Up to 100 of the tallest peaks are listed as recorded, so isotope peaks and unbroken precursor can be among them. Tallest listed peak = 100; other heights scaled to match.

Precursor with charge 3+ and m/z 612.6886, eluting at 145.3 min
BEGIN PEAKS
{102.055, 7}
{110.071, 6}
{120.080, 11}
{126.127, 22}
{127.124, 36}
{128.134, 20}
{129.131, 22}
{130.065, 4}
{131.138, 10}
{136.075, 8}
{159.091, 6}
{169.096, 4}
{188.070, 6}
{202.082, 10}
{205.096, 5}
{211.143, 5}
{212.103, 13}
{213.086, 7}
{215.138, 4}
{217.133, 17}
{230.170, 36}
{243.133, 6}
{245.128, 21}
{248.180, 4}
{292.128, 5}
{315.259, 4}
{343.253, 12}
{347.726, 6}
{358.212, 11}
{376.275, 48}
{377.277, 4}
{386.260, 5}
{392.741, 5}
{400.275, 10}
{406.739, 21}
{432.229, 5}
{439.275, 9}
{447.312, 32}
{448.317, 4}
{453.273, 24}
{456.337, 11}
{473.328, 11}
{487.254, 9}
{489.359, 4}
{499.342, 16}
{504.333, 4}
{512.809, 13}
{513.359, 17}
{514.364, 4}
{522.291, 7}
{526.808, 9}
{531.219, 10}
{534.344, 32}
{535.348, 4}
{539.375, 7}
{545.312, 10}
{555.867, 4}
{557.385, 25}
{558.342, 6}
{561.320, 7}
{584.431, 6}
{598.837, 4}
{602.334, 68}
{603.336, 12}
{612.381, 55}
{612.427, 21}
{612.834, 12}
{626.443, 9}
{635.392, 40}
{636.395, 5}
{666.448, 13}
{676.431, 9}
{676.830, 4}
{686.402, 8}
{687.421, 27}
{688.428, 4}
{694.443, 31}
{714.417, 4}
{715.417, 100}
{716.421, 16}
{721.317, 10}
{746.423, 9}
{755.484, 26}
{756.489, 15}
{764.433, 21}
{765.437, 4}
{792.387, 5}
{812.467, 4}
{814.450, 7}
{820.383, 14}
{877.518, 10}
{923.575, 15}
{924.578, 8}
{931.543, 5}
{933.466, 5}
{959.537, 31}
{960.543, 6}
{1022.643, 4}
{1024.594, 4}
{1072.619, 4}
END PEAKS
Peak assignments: 715.417 b5, 602.334 b4, 376.275 y1, 635.392 y4, 230.170 intact tag, 127.124 reporter, 534.344 y3, 447.312 y2, 959.537 b7, 687.421 a5, 126.127 reporter, 129.131 reporter, 245.128 internal PF, 764.433 y5, 128.134 reporter, 217.133 internal PF-CO, 716.421 b5 M+1, 603.336 b4 M+1, 358.212 internal IPF, 120.080 imm. F, 877.518 y6, 131.138 reporter, 545.312 b3, 487.254 internal PFLE, 102.055 imm. E, 561.320 y8++, 960.543 b7 M+1, 243.133 internal LE, 211.143 internal IP, 432.229 b2, 931.543 a7, 636.395 y4 M+1, 765.437 y5 M+1, 377.277 y1 M+1, 215.138 internal LE-CO, 535.348 y3 M+1, 812.467 b6, 688.428 a5 M+1, 1072.619 b8, 448.317 y2 M+1, 1024.594 y7
What it could be:
  [TMT6plex]-DSLGIPFLETSAK[TMT6plex], confident
Modified residues: a TMT 6/10/11-plex tag on the N-terminus and a TMT 6/10/11-plex tag on K13
Monoisotopic mass: 1835.0446 Da
Matched intensity: 55%
Observed mass: 1835.044 Da
Cleavage: one end was not made by the enzyme
Order not fixed by the main ion series: D1-S2

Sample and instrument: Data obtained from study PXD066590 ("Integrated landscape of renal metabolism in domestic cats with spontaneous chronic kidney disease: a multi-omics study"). Species: Felis catus. Sample conditions: material: kidney cortex. Protease for the digest: trypsin. Spectra were acquired on Orbitrap Fusion Lumos.